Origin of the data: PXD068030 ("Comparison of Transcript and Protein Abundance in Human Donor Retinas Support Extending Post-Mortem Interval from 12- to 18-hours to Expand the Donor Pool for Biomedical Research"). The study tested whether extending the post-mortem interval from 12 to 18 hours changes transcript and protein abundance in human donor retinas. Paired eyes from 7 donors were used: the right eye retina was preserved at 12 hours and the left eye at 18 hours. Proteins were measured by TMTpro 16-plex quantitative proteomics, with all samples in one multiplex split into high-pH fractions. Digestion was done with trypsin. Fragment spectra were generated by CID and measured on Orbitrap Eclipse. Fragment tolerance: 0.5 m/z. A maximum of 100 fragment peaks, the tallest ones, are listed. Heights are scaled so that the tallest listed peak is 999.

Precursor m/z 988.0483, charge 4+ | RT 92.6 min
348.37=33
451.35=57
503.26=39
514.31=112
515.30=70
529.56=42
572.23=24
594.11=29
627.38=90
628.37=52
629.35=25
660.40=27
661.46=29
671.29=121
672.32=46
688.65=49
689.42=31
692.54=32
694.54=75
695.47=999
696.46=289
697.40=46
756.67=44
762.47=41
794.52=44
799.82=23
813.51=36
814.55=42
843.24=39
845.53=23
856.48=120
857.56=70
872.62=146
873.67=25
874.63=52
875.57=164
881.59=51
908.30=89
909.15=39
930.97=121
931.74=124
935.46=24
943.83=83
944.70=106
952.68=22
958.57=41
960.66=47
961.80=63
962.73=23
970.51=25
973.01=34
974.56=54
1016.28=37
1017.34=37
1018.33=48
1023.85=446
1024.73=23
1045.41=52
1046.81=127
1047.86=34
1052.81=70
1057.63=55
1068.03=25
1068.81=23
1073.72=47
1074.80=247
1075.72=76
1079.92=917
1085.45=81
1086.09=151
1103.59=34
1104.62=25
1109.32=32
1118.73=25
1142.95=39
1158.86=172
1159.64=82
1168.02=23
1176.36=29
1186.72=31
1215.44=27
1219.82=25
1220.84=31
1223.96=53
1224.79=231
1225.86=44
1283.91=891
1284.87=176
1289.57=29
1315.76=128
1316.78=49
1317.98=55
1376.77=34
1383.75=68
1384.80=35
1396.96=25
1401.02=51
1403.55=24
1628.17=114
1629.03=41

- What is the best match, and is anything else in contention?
  [TMTpro]-VVNVEIVEEPVSYVSGEK[TMTpro]PEEFSVPFK[TMTpro] [99%]

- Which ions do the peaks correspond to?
  695.47	y3
1283.91	b18++
696.46	y3 isotope
1086.09	y14-NH3++ or y14-H2O++
872.62	b13-H2O++
1315.76	b9
930.97	b14++
1628.17	b24++
1383.75	y9
451.35	y1
1057.63	b7
1316.78	b9 isotope
794.52	y4
958.57	b6
503.26	b2
1384.80	y9 isotope
1186.72	b8
1176.36	y15++
1219.82	y16++
1396.96	b20++
845.53	b5

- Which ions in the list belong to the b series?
  b2, b5, b6, b7, b8, b9, b14, b18, b20 and b24.

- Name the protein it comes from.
  Synemin (SYNM, O15061), residues 743 to 769.

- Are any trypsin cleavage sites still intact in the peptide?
  None present.